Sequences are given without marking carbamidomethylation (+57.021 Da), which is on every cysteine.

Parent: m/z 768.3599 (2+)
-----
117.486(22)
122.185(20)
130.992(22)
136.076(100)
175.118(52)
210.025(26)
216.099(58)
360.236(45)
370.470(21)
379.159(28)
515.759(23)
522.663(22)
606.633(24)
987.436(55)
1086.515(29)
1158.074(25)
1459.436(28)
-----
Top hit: NTYAVAYDYDGKR
Estimated confidence: 99%
Chemical formula: C68H98N18O23
Share of listed intensity explained: 61%
Bonds covered: 6 of 12
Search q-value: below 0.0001
Protein: Uncharacterized protein (LtaPh_0503500, A0A640K7X8)
Precursor neutral mass: 1534.705 Da
Stretches of unproven order: N1-T2, A6-D10, G11-K12
Explained peaks:
imm Y 136.08
y1 175.12
b2 216.10
y3 360.24
b3 379.16
y8 987.44
y9 1086.52

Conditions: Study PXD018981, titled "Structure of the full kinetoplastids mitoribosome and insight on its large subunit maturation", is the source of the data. Species listed for the study: Leishmania tarentolae and Trypanosoma cruzi cruzi. Proteins precipitated in cold ammonium acetate/methanol, digested with trypsin, analysed by nanoLC-MS/MS on a Q Exactive Plus with EASY-nanoLC 1000, label-free. Protein cleavage by trypsin.